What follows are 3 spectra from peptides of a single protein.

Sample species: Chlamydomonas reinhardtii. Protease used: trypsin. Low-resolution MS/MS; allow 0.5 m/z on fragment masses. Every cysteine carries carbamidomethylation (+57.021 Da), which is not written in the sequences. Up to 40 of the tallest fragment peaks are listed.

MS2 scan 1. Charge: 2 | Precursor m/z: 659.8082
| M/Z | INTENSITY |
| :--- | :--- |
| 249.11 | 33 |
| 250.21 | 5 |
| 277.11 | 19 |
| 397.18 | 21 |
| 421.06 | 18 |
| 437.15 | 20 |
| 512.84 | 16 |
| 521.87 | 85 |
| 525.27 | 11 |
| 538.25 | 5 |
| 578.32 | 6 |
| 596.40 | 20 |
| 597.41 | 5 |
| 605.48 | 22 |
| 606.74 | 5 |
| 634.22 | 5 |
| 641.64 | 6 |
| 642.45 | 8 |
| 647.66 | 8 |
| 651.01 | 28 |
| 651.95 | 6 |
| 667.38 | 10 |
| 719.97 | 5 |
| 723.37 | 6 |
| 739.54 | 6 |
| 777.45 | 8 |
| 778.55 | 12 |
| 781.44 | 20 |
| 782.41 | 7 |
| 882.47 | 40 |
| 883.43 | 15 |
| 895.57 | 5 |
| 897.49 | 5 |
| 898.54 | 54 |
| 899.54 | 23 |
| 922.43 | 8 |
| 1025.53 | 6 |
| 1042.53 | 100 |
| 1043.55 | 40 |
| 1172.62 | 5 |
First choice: YICTNAAQSYK
Match confidence: 0.99
Matched peaks: [(1042.53, "y9"), (521.87, "y9²⁺"), (1043.55, "y9 M+1"), (882.47, "y8"), (249.11, "a2"), (651.01, "prec-H2O²⁺"), (397.18, "y3"), (437.15, "b3"), (596.40, "y5"), (781.44, "y7"), (277.11, "b2"), (512.84, "y9-H2O²⁺"), (883.43, "y8 M+1"), (525.27, "y4"), (667.38, "y6"), (922.43, "b8"), (777.45, "b7-NH3"), (782.41, "y7 M+1"), (723.37, "b6"), (1025.53, "y9-NH3"), (597.41, "y5 M+1"), (634.22, "b5-H2O"), (1172.62, "b10"), (538.25, "b4")]

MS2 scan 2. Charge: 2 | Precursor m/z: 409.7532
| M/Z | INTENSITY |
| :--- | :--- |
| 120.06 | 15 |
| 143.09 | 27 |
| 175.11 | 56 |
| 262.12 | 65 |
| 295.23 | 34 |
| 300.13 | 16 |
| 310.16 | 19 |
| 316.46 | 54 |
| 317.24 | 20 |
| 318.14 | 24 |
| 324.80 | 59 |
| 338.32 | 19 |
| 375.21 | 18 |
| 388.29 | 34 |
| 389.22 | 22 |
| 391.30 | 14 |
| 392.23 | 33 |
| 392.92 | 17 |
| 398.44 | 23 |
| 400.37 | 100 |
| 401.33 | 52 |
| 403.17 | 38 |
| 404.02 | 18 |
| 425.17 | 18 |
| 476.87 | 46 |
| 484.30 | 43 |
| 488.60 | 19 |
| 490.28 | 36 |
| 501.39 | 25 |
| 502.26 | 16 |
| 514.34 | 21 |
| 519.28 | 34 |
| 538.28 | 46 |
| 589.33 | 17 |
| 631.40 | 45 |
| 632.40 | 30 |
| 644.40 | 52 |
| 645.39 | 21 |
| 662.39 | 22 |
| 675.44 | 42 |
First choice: GLFAVRR
Match confidence: 0.98
Matched peaks: [(324.80, "y5²⁺"), (175.11, "y1"), (644.40, "b6"), (143.09, "a2"), (501.39, "y4"), (318.14, "b3"), (645.39, "b6 M+1"), (300.13, "b3-H2O"), (120.06, "imm. F")]

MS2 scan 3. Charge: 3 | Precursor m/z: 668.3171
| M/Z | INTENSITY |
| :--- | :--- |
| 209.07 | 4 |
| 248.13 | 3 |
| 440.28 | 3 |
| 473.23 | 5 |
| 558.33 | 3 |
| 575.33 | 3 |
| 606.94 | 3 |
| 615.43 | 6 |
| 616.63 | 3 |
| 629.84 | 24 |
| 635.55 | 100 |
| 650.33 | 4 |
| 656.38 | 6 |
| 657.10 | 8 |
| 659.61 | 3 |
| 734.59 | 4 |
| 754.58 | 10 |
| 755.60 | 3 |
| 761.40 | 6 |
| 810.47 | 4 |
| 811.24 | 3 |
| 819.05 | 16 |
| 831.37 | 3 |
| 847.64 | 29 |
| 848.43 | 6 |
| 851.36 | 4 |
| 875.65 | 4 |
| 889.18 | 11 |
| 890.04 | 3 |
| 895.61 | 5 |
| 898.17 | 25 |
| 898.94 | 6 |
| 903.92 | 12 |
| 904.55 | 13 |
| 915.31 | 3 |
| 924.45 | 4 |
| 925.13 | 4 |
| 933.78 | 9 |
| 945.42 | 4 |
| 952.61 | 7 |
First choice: VPGIEYDNGLNNNYHQR
Match confidence: 0.99
Matched peaks: [(635.55, "y16³⁺"), (819.05, "y13²⁺"), (903.92, "y15²⁺"), (754.58, "y12²⁺"), (952.61, "y16²⁺"), (615.43, "y10²⁺"), (875.65, "y14²⁺"), (440.28, "y3"), (558.33, "y9²⁺"), (831.37, "y6")]

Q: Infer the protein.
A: Peptidase M11 gametolysin domain-containing protein (CHLRE_06g278165v5, A0A2K3DP12).

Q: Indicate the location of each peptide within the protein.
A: GLFAVRR (355-361), YICTNAAQSYK (456-466), VPGIEYDNGLNNNYHQR (539-555).

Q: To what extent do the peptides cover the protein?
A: 35 of the 735 residues, or 5%.